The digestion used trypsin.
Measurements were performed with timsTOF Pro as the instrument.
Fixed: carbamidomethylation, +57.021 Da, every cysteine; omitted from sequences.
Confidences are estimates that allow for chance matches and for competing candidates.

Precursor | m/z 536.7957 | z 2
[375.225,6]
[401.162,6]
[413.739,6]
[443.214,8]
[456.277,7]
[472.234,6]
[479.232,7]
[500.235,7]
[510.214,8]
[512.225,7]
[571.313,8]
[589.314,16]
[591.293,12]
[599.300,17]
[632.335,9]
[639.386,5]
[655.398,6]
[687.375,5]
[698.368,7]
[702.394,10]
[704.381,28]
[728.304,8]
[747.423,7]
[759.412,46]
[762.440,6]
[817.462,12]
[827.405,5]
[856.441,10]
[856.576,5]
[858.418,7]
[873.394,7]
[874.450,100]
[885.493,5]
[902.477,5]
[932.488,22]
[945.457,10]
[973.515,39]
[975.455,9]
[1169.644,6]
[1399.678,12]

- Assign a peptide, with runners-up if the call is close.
  VVDGLDVVEK
Match confidence: 0.99

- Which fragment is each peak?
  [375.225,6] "y3"
[401.162,6] "DGLD internal"
[413.739,6] "n/a"
[443.214,8] "DVVE internal"
[456.277,7] "y4-H2O"
[472.234,6] "n/a"
[479.232,7] "n/a"
[500.235,7] "n/a"
[510.214,8] "n/a"
[512.225,7] "n/a"
[571.313,8] "y5-H2O"
[589.314,16] "y5"
[591.293,12] "n/a"
[599.300,17] "b6"
[632.335,9] "n/a"
[639.386,5] "n/a"
[655.398,6] "n/a"
[687.375,5] "n/a"
[698.368,7] "b7"
[702.394,10] "y6"
[704.381,28] "n/a"
[728.304,8] "n/a"
[747.423,7] "n/a"
[759.412,46] "y7"
[762.440,6] "n/a"
[817.462,12] "n/a"
[827.405,5] "n/a"
[856.441,10] "y8-H2O"
[856.576,5] "n/a"
[858.418,7] "n/a"
[873.394,7] "n/a"
[874.450,100] "y8"
[885.493,5] "n/a"
[902.477,5] "n/a"
[932.488,22] "n/a"
[945.457,10] "n/a"
[973.515,39] "y9"
[975.455,9] "n/a"
[1169.644,6] "n/a"
[1399.678,12] "n/a"

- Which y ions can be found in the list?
  y3, y5, y6, y7, y8 and y9.

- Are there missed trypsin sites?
  It has none.